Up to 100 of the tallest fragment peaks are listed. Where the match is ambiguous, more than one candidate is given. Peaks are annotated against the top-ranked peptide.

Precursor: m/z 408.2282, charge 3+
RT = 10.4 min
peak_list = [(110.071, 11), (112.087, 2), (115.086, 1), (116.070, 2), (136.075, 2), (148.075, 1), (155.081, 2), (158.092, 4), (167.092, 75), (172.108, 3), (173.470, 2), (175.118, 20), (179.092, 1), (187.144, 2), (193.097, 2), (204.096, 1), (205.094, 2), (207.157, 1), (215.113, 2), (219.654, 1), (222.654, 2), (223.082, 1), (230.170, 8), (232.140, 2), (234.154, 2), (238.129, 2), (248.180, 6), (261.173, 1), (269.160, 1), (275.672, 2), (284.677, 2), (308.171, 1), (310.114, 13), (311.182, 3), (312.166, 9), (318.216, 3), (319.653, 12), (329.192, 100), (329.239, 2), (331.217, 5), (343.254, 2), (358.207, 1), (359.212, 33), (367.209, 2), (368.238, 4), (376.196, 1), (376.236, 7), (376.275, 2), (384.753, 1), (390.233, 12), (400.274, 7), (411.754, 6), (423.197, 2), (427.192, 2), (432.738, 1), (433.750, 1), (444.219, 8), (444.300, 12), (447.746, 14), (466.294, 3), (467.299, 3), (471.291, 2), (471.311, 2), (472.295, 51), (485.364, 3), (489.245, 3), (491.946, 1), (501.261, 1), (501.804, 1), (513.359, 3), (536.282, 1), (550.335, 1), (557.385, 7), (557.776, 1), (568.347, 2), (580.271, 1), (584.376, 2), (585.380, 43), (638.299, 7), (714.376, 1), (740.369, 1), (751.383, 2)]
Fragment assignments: 175.118 = y1; 232.140 = y2; 329.192 = y3; 444.219 = y4; 638.299 = y5; 319.653 = y5++; 751.383 = y6; 376.196 = y6++; 432.738 = y7++; 359.212 = b1; 472.295 = b2; 585.380 = b3; 390.233 = b4++; 447.746 = b5++; 158.092 = y1-NH3; 215.113 = y2-NH3; 311.182 = y3-H2O; 312.166 = y3-NH3; 427.192 = y4-NH3; 331.217 = a1; 444.300 = a2; 557.385 = a3; 155.081 = internal PG; 308.171 = internal IH[Carbamidomethyl]; 310.114 = internal H[Carbamidomethyl]D; 423.197 = internal IH[Carbamidomethyl]D; 536.282 = internal IIH[Carbamidomethyl]D; 110.071 = Imm-H; 112.087 = Imm-R-NH3; 230.170 = intact tag
Proposed sequence: [TMT6plex]-EIIH[Carbamidomethyl]DPGR (confidence 0.90)
Mods: a TMT 6/10/11-plex tag on the N-terminus and carbamidomethylation on H4
Chemical formula: C50[13C]4H88N15[15N]O16
Calculated mass: 1221.6669 Da
Intensity explained: 68%
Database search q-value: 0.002
Source protein: 60S ribosomal protein L2-like protein (CTHT_0023090, G0S4P8)

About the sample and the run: Taxonomy: Thermochaetoides thermophila. Sample details: strain: CGMCC 3.17990; material: mycelium; medium: CCM medium; time: 3 days growth; temperature: 30, 50 and 55 °C mixed in one TMT set; fraction: 6. Digest: trypsin. Fragmentation by HCD; spectra measured on Q Exactive Plus.